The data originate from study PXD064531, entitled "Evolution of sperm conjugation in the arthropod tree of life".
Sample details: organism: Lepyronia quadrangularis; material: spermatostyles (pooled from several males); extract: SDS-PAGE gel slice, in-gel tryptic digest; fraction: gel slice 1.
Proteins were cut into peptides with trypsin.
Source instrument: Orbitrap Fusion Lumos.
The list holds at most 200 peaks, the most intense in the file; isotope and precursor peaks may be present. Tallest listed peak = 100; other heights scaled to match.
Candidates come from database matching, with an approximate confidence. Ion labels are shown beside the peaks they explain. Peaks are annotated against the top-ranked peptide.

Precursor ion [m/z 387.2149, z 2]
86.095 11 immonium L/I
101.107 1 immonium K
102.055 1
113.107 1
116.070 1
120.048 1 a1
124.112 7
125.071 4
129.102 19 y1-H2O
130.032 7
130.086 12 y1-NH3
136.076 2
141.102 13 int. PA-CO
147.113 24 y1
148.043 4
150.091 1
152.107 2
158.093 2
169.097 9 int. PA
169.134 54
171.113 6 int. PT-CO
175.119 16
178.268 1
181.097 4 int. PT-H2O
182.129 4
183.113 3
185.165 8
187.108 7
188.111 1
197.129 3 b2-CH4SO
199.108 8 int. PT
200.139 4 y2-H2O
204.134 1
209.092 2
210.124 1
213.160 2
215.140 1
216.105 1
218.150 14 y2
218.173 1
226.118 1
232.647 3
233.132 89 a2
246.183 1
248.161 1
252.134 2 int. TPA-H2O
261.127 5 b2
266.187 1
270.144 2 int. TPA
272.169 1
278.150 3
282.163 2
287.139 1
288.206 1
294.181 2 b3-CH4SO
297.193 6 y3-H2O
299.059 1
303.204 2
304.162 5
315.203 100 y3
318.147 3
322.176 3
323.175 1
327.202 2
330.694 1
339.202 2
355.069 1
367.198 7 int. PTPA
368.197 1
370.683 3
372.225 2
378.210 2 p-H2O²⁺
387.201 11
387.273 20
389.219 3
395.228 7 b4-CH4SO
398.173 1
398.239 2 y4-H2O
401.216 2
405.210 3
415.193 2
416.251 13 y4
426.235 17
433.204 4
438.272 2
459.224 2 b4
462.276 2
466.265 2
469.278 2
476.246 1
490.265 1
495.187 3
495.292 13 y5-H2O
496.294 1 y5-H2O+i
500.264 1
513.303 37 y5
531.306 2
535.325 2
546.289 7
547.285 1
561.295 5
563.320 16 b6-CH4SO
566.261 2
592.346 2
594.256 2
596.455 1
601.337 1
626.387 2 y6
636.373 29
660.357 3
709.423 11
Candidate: M(+15.99)LPTPAK
Match probability: 99%
Precursor mass error: -0.1 ppm; Explained intensity: 57%; Order not fixed by the main ion series: none